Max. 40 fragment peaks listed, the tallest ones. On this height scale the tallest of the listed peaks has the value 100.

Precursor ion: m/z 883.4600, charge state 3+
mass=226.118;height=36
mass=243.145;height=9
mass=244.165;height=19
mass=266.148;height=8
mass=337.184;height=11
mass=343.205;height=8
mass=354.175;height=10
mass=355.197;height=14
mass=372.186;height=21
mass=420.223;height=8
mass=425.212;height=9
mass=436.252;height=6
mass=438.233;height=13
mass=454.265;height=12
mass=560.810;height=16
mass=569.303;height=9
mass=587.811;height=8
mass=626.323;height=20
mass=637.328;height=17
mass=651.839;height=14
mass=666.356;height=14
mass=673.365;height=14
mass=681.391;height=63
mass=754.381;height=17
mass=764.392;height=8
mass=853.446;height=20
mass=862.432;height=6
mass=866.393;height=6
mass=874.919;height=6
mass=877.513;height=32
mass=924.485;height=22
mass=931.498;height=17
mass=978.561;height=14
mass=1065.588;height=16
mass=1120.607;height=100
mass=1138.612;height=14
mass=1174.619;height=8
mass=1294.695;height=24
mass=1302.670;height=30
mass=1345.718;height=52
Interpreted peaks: y3 +PAR = 343.205; y5 +PE = 569.303; y6 +G = 626.323; y7 +Q = 754.381; y8 +V = 853.446; y9 +A = 924.485; y11 +PV = 1120.607; y11++ = 560.810; y13 +PQ = 1345.718; y13++ = 673.365; y22++ = 1138.612; b2 +NK = 243.145; b3 +E = 372.186; b6 +PPA = 637.328; b11 = 1174.619; b11++ = 587.811; b12 +Q = 1302.670; b12++ = 651.839; b14++ +PQ = 764.392; b2-NH3 = 226.118; b3-H2O = 354.175; internal-PPA = 266.148; internal-PAPA = 337.184; internal-KEP = 355.197; internal-PAQQ = 425.212; internal-PAQQLQ = 666.356
Suggested sequence: NKEPPAPAQQLQPQPVAVQGPEPAR at M+1 - strong, 90%
Organism: Homo sapiens

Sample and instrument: The sample was prepared from Homo sapiens. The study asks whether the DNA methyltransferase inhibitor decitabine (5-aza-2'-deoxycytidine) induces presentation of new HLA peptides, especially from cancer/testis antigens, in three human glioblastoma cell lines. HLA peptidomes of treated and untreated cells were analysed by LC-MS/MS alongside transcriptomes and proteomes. Recorded for this sample: material: glioblastoma cell line cells. Note that fragmentation was by HCD.